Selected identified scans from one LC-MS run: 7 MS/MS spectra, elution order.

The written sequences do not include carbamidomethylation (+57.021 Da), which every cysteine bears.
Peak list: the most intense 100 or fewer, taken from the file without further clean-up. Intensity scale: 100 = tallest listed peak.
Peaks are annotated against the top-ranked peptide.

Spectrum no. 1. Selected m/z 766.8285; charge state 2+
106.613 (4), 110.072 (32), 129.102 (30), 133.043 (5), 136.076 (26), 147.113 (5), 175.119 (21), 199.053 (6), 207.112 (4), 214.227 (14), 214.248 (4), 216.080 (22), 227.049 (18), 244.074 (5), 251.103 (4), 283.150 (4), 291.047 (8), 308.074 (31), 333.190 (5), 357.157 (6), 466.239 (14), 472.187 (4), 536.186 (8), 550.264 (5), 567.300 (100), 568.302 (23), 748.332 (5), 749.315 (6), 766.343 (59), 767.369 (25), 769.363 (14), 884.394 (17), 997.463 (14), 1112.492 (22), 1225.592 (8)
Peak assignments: 567.300 [y5] | 110.072 [imm H] | 308.074 [b2] | 568.302 [y5 iso1] | 1112.492 [y10] | 175.119 [y1] | 884.394 [y8] | 769.363 [y7] | 997.463 [y9] | 1225.592 [y11] | 536.186 [b4] | 357.157 [b3-CH4SO] | 333.190 [y3] | 244.074 [b2-CH4SO] | 550.264 [y5-NH3] | 133.043 [a1] | 472.187 [b4-CH4SO]
Candidate: CM(ox)LDIDSDPHSAR (confident)
Precursor mass error: +1.9 ppm
Share of listed intensity explained: 55%
Protein's organism: Dreissena polymorpha

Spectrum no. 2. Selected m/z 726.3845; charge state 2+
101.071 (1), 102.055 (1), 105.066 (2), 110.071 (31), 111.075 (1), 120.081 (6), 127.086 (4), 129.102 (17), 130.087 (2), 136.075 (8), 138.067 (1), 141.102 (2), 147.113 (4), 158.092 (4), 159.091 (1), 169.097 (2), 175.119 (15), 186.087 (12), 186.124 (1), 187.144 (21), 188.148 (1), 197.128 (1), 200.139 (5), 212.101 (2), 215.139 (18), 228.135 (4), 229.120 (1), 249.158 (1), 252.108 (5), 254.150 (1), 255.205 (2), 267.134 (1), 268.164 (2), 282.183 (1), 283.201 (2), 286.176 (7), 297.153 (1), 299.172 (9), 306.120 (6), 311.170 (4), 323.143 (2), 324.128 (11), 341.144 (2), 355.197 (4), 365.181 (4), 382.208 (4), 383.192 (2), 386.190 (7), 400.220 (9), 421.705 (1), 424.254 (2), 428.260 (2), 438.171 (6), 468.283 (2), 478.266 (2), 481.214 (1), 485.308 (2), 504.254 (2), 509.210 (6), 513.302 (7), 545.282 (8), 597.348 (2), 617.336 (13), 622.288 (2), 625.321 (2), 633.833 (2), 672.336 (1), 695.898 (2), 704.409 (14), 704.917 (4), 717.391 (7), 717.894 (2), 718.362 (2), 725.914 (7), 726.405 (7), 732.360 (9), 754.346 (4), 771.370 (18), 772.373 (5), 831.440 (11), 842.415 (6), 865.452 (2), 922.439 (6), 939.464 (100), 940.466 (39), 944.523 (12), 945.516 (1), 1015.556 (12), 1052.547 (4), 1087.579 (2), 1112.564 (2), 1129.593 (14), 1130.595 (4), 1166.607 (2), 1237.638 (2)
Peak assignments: 939.464 [y8] | 940.466 [y8 iso1] | 187.144 [a2] | 215.139 [b2] | 771.370 [y6] | 175.119 [y1] | 186.087 [int(AN)] | 400.220 [b4] | 299.172 [int(LAN)] | 545.282 [y4] | 386.190 [y6 2+] | 286.176 [b3] | 717.391 [precursor-H2O 2+] | 513.302 [b5] | 842.415 [y7] | 922.439 [y8-NH3] | 772.373 [y6 iso1] | 200.139 [int(NL-CO)] | 1052.547 [y9] | 158.092 [y1-NH3] | 228.135 [int(NL)] | 382.208 [b4-H2O] | 754.346 [y6-NH3] | 169.097 [int(PA)] | 1237.638 [y11] | 717.894 [precursor-H2O 2+ iso1] | 141.102 [int(PA-CO)] | 383.192 [b4-NH3] | 341.144 [int(PEN)] | 485.308 [a5] | 268.164 [b3-H2O] | 1166.607 [y10] | 188.148 [a2 iso1] | 102.055 [imm E] | 421.705 [y7 2+] | 282.183 [int(LPA)] | 197.128 [b2-H2O] | 101.071 [imm Q]
Candidate: TLANLPAPENQQR (confident)
Precursor mass error: +1.1 ppm
Share of listed intensity explained: 56%
Protein's organism: Dreissena polymorpha

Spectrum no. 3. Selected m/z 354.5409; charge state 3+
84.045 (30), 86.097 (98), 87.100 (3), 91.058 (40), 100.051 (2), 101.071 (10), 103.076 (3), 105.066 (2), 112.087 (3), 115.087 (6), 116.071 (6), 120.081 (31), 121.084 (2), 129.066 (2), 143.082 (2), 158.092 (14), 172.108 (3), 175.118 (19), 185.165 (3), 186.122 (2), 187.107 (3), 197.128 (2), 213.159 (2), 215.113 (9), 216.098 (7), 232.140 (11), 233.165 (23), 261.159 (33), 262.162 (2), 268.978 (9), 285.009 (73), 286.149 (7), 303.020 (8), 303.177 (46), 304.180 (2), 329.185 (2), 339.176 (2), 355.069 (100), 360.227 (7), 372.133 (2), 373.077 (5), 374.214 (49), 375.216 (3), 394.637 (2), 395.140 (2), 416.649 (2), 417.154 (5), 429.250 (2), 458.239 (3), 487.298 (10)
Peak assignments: 86.097 [imm L/I] | 374.214 [y4] | 303.177 [y3] | 261.159 [b2] | 120.081 [imm F] | 84.045 [imm Q-NH3] | 233.165 [a2] | 175.118 [y1] | 158.092 [y1-NH3] | 232.140 [y2] | 487.298 [y5] | 101.071 [imm Q] | 215.113 [y2-NH3] | 360.227 [b3] | 286.149 [y3-NH3] | 216.098 [int(SQ)] | 115.087 [int(AA-CO)] | 187.107 [int(VS)] | 185.165 [int(LV-CO)] | 87.100 [imm L/I iso1] | 375.216 [y4 iso1] | 112.087 [imm R-NH3] | 121.084 [imm F iso1] | 262.162 [b2 iso1] | 143.082 [int(AA)] | 129.066 [int(AG)] | 213.159 [int(LV)] | 429.250 [b4-H2O] | 304.180 [y3 iso1]
Candidate: FLVSQLAAGR (confident)
Precursor mass error: -1.9 ppm
Share of listed intensity explained: 62%

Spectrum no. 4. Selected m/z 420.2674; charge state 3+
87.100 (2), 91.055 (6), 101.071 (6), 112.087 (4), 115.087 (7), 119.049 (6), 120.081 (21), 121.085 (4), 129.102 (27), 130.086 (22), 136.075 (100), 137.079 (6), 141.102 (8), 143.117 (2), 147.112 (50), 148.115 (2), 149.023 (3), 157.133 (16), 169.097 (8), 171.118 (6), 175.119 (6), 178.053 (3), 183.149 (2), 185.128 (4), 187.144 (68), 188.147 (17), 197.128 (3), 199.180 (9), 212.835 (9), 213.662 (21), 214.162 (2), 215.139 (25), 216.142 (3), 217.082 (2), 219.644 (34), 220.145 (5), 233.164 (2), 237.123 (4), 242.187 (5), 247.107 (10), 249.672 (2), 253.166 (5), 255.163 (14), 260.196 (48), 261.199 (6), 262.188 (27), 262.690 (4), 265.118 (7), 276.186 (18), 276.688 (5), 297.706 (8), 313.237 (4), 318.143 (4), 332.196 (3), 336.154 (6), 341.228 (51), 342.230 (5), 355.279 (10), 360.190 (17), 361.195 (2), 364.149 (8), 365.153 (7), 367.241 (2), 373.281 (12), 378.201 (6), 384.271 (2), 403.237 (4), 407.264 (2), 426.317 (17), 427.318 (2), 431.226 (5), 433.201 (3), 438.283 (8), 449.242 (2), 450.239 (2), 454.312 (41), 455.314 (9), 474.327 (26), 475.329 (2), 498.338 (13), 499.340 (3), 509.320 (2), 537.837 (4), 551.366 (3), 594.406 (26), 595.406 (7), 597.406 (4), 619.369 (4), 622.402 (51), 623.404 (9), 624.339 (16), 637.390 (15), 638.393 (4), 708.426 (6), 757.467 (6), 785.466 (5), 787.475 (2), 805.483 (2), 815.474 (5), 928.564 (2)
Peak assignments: 136.075 [imm Y] | 187.144 [y3 2+] | 341.228 [b3] | 622.402 [b6] | 147.112 [y1] | 260.196 [y2] | 454.312 [b4] | 129.102 [y1-H2O] | 474.327 [y4] | 594.406 [a6] | 215.139 [int(TI)] | 130.086 [y1-NH3] | 276.186 [b5 2+] | 426.317 [a4] | 360.190 [int(YTI-H2O)] | 157.133 [a2] | 637.390 [y5] | 373.281 [y3] | 247.107 [int(YT-H2O)] | 455.314 [b4 iso1] | 623.404 [b6 iso1] | 169.097 [int(PA)] | 438.283 [int(RIPA)] | 141.102 [int(PA-CO)] | 595.406 [a6 iso1] | 265.118 [int(YT)] | 137.079 [imm Y iso1] | 171.118 [b3 2+] | 378.201 [int(YTI)] | 708.426 [y6] | 261.199 [y2 iso1] | 336.154 [int(AYT)] | 757.467 [a7] | 342.230 [b3 iso1] | 276.688 [b5 2+ iso1] | 785.466 [b7] | 242.187 [y2-H2O] | 112.087 [imm R-NH3] | 318.143 [int(AYT-H2O)] | 185.128 [b2] | 638.393 [y5 iso1] | 237.123 [int(YT-CO)] | 537.837 [y9 2+] | 313.237 [a3] | 216.142 [int(TI) iso1] | 197.128 [int(TI-H2O)] | 551.366 [b5] | 475.329 [y4 iso1] | 787.475 [y7-H2O] | 449.242 [int(AYTI)] | 427.318 [a4 iso1] | 361.195 [int(YTI-H2O) iso1] | 367.241 [int(RIP)] | 805.483 [y7] | 148.115 [y1 iso1]
Candidate: ALRIPAYTIIK (confident)
Precursor mass error: -0.4 ppm
Share of listed intensity explained: 71%
Protein's organism: Dreissena polymorpha

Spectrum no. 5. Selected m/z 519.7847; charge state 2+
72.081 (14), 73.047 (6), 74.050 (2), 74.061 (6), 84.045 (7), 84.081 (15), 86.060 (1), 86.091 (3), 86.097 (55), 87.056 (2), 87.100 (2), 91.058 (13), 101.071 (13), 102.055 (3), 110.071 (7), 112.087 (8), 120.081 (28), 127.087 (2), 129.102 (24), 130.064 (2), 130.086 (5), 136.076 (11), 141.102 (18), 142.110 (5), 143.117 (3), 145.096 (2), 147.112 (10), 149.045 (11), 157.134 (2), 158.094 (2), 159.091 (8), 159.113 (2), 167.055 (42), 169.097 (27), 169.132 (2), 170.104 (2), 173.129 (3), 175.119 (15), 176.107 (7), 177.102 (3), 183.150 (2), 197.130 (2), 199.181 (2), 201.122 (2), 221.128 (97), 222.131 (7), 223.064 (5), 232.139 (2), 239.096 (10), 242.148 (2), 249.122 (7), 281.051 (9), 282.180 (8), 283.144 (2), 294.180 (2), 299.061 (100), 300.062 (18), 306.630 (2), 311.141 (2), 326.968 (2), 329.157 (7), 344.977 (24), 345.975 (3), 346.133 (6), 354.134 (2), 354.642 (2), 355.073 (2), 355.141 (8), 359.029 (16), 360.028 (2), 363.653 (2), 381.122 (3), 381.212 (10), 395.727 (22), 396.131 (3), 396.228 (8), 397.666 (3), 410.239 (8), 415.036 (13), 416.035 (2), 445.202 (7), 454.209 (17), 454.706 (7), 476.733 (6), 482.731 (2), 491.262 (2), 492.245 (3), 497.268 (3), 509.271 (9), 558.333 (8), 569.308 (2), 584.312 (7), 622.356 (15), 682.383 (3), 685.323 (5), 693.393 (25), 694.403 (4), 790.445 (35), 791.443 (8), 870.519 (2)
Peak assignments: 221.128 [a2] | 86.097 [imm L/I] | 790.445 [y7] | 120.081 [imm F] | 693.393 [y6] | 129.102 [y1-H2O] | 395.727 [y7 2+] | 84.081 [imm K-NH3] | 622.356 [y5] | 101.071 [imm Q] | 147.112 [y1] | 381.212 [y3] | 509.271 [y4] | 410.239 [int(PAIQ)] | 791.443 [y7 iso1] | 396.228 [y7 2+ iso1] | 282.180 [int(PAI)] | 222.131 [a2 iso1] | 84.045 [imm Q-NH3] | 249.122 [b2] | 74.061 [a1] | 130.086 [y1-NH3] | 492.245 [y4-NH3] | 497.268 [int(PAIQS)] | 491.262 [y4-H2O] | 294.180 [y2] | 87.100 [imm L/I iso1]
Candidate: TFPAIQSFK (confident)
Precursor mass error: +0.3 ppm
Share of listed intensity explained: 44%
Protein's organism: Dreissena polymorpha

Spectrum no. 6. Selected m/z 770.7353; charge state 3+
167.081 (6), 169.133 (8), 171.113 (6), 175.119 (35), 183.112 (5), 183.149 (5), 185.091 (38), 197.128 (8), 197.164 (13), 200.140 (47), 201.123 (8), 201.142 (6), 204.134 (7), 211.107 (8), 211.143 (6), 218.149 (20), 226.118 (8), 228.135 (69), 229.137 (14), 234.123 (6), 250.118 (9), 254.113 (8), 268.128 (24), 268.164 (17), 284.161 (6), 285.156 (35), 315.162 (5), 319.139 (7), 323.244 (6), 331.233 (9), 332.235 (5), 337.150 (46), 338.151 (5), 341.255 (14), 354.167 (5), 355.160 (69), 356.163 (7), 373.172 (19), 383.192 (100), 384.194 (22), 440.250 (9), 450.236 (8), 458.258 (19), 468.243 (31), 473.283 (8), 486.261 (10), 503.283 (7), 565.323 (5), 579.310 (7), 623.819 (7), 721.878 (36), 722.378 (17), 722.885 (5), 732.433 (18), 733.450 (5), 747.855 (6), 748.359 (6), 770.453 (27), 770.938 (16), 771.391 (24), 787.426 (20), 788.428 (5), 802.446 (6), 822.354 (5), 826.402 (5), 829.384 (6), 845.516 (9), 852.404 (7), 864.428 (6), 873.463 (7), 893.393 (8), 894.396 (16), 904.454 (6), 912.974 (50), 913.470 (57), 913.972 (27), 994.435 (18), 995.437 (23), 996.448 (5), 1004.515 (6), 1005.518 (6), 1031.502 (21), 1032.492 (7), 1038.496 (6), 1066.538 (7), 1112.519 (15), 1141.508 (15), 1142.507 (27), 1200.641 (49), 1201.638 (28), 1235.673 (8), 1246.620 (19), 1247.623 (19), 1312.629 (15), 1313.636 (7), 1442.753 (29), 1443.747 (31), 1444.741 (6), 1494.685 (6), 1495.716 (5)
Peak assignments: 383.192 [int(PGLD)] | 355.160 [b4-H2O] | 913.470 [y18 2+ iso1] | 912.974 [y18 2+] | 200.140 [y2-H2O] | 185.091 [b2] | 721.878 [y14 2+] | 285.156 [int(GNL)] | 468.243 [b5-H2O] | 1443.747 [y14 iso1] | 1442.753 [y14] | 913.972 [y18 2+ iso2] | 384.194 [int(PGLD) iso1] | 1031.502 [y10] | 787.426 [y8] | 218.149 [y2] | 1246.620 [y12] | 373.172 [b4] | 1247.623 [y12 iso1] | 458.258 [a5] | 268.164 [int(IPG)] | 722.378 [y14 2+ iso1] | 486.261 [b5] | 331.233 [y3] | 254.113 [b3-H2O] | 201.123 [y2-NH3] | 503.283 [y5] | 623.819 [y12 2+] | 356.163 [b4-H2O iso1] | 579.310 [int(PGLDPV)] | 1444.741 [y14 iso2] | 864.428 [y17 2+] | 904.454 [b18 2+] | 284.161 [int(PVS)] | 1038.496 [b21-NH3 2+] | 201.142 [y2-H2O iso1] | 167.081 [b2-H2O] | 788.428 [y8 iso1] | 722.885 [y14 2+ iso2]
Candidate: SPSTIPGLDPVSKEDGNLGDIAK (confident)
Precursor mass error: +3.9 ppm
Share of listed intensity explained: 53%
Protein's organism: Dreissena polymorpha

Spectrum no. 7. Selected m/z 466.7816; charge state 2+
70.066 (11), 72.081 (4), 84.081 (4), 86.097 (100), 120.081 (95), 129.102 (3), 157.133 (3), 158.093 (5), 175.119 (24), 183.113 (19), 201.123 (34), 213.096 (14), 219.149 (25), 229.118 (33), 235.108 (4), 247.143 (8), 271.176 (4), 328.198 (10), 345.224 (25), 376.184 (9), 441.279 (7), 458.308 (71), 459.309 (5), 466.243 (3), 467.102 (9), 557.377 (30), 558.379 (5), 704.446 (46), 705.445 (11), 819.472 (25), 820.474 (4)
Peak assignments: 86.097 [imm L/I] | 120.081 [imm F] | 458.308 [y4] | 704.446 [y6] | 201.123 [a2] | 229.118 [b2] | 557.377 [y5] | 219.149 [int(FV-CO)] | 345.224 [y3] | 819.472 [y7] | 175.119 [y1] | 705.445 [y6 iso1] | 328.198 [y3-NH3] | 376.184 [b3] | 247.143 [int(FV)] | 441.279 [y4-NH3] | 158.093 [y1-NH3] | 459.309 [y4 iso1] | 558.379 [y5 iso1] | 72.081 [imm V] | 271.176 [y2-NH3] | 820.474 [y7 iso1]
Candidate: LDFVLGLR (confident)
Precursor mass error: -0.5 ppm
Share of listed intensity explained: 89%

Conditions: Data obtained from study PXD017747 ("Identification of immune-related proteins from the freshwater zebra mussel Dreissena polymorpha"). The origin of the sample is Dreissena polymorpha. Proteins were proteolysed with trypsin. For these measurements the instrument was Q Exactive HF.